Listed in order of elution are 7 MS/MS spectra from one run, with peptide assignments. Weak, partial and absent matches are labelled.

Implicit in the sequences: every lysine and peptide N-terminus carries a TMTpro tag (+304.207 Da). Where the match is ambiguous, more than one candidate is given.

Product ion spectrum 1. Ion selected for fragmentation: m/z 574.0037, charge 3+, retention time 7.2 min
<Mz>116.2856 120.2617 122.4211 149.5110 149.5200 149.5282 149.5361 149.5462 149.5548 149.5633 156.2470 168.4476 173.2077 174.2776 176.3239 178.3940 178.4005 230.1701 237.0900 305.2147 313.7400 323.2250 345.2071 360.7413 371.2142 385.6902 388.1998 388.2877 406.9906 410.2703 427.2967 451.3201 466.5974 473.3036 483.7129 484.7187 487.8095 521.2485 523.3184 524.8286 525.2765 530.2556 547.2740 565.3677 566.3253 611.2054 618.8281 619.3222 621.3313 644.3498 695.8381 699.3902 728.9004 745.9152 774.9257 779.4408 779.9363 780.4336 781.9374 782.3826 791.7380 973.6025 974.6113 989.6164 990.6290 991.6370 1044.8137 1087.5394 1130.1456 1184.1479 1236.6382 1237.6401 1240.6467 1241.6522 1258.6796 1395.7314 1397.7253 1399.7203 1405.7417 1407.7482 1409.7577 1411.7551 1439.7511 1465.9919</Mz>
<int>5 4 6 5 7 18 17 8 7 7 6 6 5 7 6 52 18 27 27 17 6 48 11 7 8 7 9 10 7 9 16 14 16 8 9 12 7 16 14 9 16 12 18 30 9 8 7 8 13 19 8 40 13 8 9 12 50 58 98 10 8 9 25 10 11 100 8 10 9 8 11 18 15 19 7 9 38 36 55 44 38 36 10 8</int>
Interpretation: no confident match

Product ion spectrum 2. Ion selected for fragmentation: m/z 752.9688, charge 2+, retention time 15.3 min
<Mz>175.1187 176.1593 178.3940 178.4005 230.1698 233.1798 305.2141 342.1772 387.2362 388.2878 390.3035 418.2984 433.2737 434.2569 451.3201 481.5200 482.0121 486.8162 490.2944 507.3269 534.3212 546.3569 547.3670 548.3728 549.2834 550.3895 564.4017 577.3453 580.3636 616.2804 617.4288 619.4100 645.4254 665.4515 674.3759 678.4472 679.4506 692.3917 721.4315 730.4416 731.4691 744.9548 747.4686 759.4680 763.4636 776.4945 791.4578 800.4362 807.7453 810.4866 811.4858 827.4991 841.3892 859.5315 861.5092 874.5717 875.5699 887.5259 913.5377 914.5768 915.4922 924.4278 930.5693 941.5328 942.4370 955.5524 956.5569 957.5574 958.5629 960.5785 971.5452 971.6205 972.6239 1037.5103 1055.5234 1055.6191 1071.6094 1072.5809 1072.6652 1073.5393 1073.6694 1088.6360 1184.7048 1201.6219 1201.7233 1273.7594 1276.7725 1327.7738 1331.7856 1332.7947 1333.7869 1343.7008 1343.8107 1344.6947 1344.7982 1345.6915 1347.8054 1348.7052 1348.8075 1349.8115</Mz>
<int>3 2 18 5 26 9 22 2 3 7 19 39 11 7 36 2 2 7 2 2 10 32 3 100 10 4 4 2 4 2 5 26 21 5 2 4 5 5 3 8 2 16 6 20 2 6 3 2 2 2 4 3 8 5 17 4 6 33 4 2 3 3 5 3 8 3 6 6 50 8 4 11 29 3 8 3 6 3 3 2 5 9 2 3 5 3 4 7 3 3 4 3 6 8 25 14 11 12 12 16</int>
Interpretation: QTPPVQVK - 0.70; else something unlisted - 0.30
Assigned peaks: 305.2141 [whole tag], 433.2737 [b1], 451.3201 [y1], 534.3212 [b2], 550.3895 [y2], 678.4472 [y3], 827.4991 [b5], 874.5717 [y5], 955.5524 [b6], 971.6205 [y6], 1072.6652 [y7]

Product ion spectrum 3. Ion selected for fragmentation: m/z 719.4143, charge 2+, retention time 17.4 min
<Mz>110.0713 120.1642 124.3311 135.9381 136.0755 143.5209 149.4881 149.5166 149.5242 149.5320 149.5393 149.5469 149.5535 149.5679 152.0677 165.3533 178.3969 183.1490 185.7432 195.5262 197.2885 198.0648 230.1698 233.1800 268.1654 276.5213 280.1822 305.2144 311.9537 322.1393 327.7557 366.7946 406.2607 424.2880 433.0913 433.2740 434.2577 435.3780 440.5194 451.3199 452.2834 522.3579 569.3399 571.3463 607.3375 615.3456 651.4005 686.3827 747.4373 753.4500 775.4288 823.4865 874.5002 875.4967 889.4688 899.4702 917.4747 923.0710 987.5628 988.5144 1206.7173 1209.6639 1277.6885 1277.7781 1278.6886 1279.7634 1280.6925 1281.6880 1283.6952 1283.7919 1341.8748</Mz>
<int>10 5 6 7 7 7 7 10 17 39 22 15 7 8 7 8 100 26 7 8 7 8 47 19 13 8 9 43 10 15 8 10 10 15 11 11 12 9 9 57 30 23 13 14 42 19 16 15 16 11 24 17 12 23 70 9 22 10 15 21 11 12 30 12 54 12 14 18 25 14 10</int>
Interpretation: FYATEAK - 0.85; else something unlisted - 0.15
Modifications: only the fixed ones; Backbone bonds with an ion: 6 of 6
Assigned peaks: 136.0755 [Imm-Y], 305.2144 [whole tag], 424.2880 [a1], 451.3199 [y1], 452.2834 [b1], 522.3579 [y2], 615.3456 [b2], 651.4005 [y3], 686.3827 [b3], 823.4865 [y5]

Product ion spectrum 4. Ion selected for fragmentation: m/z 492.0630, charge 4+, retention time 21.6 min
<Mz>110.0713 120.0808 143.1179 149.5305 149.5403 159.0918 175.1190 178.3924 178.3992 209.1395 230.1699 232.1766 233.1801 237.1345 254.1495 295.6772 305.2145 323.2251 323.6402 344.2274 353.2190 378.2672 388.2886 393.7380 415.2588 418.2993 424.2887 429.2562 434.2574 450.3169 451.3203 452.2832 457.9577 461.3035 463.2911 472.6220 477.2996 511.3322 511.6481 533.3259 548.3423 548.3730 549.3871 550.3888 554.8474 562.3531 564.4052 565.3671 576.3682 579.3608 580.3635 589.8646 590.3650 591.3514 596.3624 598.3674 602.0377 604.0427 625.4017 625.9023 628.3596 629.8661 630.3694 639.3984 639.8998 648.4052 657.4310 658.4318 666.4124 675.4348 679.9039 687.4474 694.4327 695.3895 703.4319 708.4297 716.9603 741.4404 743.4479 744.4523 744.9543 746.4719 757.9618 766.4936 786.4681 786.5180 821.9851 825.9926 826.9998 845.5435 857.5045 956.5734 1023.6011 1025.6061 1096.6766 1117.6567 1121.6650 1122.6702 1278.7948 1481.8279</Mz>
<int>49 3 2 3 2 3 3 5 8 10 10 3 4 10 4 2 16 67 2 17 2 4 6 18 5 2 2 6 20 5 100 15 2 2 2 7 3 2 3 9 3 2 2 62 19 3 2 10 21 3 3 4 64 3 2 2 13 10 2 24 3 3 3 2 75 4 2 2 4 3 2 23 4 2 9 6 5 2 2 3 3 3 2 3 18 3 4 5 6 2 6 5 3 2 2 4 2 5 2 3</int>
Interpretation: no peptide assigned

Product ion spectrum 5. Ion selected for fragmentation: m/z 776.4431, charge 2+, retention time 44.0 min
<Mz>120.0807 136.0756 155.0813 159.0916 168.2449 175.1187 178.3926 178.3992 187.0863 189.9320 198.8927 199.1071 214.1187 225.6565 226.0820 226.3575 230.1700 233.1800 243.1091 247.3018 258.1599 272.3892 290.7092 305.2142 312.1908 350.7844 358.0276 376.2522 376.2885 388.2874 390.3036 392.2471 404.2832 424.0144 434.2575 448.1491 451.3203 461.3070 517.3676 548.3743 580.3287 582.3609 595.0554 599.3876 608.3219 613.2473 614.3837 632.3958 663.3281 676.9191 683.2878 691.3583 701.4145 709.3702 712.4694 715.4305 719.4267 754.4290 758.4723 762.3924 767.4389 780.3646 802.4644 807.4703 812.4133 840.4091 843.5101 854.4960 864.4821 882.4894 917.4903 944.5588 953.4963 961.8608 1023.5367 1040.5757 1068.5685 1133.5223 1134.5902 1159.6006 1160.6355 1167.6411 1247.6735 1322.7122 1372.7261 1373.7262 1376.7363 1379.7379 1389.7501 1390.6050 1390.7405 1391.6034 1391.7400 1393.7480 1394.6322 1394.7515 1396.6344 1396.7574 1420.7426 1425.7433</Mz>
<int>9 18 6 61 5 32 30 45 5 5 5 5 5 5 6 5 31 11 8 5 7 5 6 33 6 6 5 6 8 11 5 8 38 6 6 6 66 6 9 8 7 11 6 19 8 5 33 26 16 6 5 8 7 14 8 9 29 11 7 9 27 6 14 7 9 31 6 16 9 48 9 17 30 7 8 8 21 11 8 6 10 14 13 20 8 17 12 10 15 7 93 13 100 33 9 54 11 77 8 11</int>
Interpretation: SSETMIPTLLR - 0.80; else something unlisted - 0.20
Assigned peaks: 175.1187 [y1], 305.2142 [whole tag], 392.2471 [b1], 580.3287 [a3], 582.3609 [y5-17], 599.3876 [y5], 608.3219 [b3], 691.3583 [b4-18], 709.3702 [b4], 712.4694 [y6], 767.4389 [prec-18^2], 812.4133 [a5], 840.4091 [b5], 843.5101 [y7], 944.5588 [y8], 953.4963 [b6], 1160.6355 [y10]

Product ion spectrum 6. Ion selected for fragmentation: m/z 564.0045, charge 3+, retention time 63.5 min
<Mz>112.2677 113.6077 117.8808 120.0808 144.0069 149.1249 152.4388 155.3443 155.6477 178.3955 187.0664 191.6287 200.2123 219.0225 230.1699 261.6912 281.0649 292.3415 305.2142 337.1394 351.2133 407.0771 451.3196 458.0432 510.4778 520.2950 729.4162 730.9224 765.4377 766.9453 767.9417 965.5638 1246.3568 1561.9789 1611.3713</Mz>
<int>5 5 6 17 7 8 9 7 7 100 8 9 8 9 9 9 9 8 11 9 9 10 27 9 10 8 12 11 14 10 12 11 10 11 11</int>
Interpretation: not identified

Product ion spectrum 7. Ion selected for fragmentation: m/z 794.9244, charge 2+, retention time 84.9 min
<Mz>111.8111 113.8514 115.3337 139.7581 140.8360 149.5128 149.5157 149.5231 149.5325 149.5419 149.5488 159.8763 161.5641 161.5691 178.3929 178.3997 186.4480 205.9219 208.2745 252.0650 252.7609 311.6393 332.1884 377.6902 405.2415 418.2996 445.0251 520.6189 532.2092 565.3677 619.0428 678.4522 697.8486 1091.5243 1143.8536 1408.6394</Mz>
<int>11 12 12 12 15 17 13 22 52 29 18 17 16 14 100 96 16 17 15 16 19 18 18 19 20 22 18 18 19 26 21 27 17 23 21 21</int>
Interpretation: not identified

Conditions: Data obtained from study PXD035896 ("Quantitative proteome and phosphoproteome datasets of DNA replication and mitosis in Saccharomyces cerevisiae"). The sample was obtained from Saccharomyces cerevisiae. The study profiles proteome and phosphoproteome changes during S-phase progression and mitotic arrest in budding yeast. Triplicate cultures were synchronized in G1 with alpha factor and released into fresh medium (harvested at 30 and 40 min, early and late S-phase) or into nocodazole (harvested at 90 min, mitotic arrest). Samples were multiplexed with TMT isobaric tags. Sample details: strain: W303; material: cells; genotype: wild type; medium: YEPD (yeast extract, peptone, glucose); method: TMT isobaric labelling. The proteins were cleaved with trypsin. MS/MS fragmentation: HCD.